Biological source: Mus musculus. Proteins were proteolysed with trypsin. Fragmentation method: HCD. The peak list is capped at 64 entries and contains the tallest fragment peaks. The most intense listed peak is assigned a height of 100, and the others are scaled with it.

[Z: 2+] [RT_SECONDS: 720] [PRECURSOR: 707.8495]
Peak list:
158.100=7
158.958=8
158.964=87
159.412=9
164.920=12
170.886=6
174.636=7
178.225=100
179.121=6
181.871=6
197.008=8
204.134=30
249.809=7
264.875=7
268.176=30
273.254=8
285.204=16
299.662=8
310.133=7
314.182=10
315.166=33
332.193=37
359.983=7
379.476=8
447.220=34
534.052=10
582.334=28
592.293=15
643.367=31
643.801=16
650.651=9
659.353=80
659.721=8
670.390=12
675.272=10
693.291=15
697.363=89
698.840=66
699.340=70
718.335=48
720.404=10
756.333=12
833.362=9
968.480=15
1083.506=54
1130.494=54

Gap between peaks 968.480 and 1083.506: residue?
Difference 115.026, in line with aspartate (D) (residue mass 115.027).

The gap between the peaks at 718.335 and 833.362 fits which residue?
A difference of 115.027 is observed; it matches asparagine (N) with deamidation, residue mass 115.027.

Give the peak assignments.
204.134 y2 +GK, 332.193 y3 +Q, 447.220 y4 +D, 718.335 y7 +GVD, 833.362 y8 +N[+0.9840], 1130.494 y11 +PAE, 643.801 y12^2 +R, 285.204 b2 +KR, 582.334 b5 +PAE, 697.363 b6 +N[+0.9840], 968.480 b9 +GVD, 1083.506 b10 +D, 314.182 y3-H2O, 315.166 y3-NH3, 268.176 b2-NH3, 698.840 precursor-H2O^2, 699.340 precursor-NH3^2

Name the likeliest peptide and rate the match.
KRPAEN[+0.9840]GVDDQGK
Posterior probability: 99%
Other candidates: -

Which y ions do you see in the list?
y2, y3, y4, y7, y8, y11 and y12.

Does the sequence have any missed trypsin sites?
The count is 1, after K1.

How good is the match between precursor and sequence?
The computed m/z is 707.8497; the error is therefore -0.3 ppm.

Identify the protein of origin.
Ribosome production factor 2 homolog (Rpf2, Q9JJ80), residues 286 to 298.